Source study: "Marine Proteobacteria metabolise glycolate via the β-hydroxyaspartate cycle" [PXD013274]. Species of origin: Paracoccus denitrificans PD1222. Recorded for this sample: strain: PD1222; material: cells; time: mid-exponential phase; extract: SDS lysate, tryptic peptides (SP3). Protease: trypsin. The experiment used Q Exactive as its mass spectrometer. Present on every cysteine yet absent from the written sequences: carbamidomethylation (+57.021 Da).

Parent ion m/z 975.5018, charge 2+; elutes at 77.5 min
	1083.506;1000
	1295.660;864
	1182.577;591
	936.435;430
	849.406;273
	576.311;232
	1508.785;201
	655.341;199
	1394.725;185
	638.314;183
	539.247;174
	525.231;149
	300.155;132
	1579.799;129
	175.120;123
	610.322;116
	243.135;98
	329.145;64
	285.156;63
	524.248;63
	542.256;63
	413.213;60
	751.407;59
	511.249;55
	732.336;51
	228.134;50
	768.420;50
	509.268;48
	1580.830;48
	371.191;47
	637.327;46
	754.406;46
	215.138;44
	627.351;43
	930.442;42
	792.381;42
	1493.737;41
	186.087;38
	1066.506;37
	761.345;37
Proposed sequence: IEGAANVLVFSGTDSASGVR
Conf.: very strong, 99%
Molecular formula: C83H136N24O30
Theoretical neutral mass: 1948.9854 Da
Error: +1.9 ppm
Share of listed intensity explained: 86%
Bond coverage: 13 of 19
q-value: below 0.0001
Fragment annotation: y11 1083.506, y13 1295.660, y12 1182.577, y10 936.435, y9 849.406, y6 576.311, y15 1508.785, b7 655.341, y14 1394.725, b7-NH3 638.314, b6-NH3 539.247, b3 300.155, y16 1579.799, y1 175.120, b2 243.135, internal-EGAA 329.145, internal-ANV 285.156, y11²⁺ 542.256, b8-NH3 751.407, b8 768.420, b4 371.191, b7-H2O 637.327, a2 215.138, y8 792.381, internal-AN 186.087